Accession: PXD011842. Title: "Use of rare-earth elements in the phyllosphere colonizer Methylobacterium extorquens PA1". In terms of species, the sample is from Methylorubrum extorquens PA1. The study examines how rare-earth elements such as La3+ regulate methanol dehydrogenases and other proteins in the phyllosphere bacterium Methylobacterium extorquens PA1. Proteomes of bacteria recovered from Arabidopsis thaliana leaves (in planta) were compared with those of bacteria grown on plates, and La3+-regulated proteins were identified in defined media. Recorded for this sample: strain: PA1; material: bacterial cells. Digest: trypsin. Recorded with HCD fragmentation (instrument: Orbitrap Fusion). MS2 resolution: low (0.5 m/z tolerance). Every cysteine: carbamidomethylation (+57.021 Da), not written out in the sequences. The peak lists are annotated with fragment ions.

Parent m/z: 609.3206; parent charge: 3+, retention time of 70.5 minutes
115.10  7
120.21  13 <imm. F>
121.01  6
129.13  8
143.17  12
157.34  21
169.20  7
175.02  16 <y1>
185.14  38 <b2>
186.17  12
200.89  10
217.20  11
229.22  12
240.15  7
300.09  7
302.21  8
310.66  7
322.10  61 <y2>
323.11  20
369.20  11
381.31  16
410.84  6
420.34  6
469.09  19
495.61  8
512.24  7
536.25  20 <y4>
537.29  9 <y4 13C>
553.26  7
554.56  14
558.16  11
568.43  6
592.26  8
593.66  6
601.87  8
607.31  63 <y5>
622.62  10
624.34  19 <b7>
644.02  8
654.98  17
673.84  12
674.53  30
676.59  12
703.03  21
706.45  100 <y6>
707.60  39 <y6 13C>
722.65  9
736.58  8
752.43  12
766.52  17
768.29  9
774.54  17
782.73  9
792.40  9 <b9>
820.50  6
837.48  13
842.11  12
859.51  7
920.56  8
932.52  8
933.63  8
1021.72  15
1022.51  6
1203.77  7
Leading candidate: ALAPAEAPADNVVAVDFR - 99%
Mods: none | Elemental formula: C81H128N22O26 | Calculated monoisotopic mass: 1824.9370 Da | Bonds covered: 8 of 17